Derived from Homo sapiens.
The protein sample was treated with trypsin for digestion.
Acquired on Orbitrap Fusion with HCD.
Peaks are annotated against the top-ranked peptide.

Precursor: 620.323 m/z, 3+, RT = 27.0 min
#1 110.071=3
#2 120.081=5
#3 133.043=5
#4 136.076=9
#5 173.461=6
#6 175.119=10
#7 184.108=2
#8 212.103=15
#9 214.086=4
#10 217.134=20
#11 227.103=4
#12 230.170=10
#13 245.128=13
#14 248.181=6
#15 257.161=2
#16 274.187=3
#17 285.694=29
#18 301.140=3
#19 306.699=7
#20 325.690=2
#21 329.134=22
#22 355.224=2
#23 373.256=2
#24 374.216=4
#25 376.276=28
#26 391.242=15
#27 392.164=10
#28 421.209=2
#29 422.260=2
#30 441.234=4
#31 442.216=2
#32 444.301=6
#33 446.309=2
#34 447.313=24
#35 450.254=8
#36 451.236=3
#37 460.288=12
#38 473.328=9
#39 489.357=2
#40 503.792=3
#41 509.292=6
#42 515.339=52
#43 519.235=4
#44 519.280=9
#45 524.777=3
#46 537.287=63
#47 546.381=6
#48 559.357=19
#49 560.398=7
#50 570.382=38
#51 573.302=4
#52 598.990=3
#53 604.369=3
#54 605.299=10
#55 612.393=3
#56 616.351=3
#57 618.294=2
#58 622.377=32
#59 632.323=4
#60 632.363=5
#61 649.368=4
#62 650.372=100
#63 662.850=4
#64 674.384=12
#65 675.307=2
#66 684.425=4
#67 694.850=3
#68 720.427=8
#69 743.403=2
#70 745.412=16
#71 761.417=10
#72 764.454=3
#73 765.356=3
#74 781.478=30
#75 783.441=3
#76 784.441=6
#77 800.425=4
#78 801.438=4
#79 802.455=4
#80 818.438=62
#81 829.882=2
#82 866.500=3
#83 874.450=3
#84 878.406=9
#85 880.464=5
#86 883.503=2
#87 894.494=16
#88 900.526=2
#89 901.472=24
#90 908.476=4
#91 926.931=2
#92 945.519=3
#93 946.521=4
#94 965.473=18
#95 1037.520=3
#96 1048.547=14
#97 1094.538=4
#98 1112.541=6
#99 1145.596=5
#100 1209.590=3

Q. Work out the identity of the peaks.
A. 650.372 b4; 537.287 b3; 818.438 y8; 622.377 a4; 901.472 y9-CH4SO; 559.357 y5; 965.473 y9; 894.494 b6; 1048.547 y10-CH4SO; 460.288 y4; 674.384 y6; 761.417 y7; 605.299 y11^2; 230.170 intact tag; 392.164 internal PFM(ox); 175.119 y1; 519.280 b3-H2O; 136.076 immonium Y; 450.254 b2; 1112.541 y10; 509.292 a3; 632.363 b4-H2O; 1145.596 y11-CH4SO; 120.081 immonium F; 573.302 y11-CH4SO^2; 800.425 y8-H2O; 1094.538 y10-H2O; 866.500 a6; 598.990 parent-CH4SO^3; 1209.590 y11; 274.187 y2; 257.161 y2-NH3; 422.260 a2; 743.403 y7-H2O; 373.256 y3

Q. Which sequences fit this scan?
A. (tmt)-GYSIPFM(ox)GSDVSVVR
Posterior probability: 99%

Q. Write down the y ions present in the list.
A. y1, y2, y3, y4, y5, y6, y7, y8, y9, y10 and y11.

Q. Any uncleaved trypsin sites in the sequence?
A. None were missed.

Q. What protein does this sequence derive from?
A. Saccharopine dehydrogenase-like oxidoreductase (SCCPDH, Q8NBX0), residues 243 to 257.